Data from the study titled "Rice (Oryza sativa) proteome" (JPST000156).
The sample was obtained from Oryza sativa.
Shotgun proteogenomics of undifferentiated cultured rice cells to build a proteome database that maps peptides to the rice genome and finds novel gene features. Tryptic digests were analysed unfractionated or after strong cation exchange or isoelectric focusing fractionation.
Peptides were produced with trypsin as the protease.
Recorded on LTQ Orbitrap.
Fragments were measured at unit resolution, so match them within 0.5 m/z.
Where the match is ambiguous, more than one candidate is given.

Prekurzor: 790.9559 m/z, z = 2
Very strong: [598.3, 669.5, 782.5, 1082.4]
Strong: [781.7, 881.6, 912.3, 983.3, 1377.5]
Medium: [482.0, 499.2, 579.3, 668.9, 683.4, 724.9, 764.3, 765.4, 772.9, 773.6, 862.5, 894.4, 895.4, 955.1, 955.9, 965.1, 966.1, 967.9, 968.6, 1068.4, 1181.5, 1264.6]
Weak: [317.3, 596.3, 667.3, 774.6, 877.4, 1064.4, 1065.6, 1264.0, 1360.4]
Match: AVDNVNSVIAPALIGK (0.99)
Modifications: none; Formula: C70H121N19O22; Calculated mass: 1579.8934 Da; Mass error: +2.5 ppm; Share of listed intensity explained: 73%; Bonds covered: 9 of 15; Order taken from the database: A1-N4, P11-L13, G15-K16
Assignments:
mz,ion
317.3,y3
598.3,y6
669.5,y7
782.5,y8
881.6,y9
968.6,y10
1082.4,y11
1181.5,y12
499.2,b5
912.3,b9
983.3,b10
1264.6,b13
1377.5,b14
482.0,b5-17
596.3,b6-17
683.4,b7-17
894.4,b9-18
895.4,b9-17
781.7,prec-18(2+)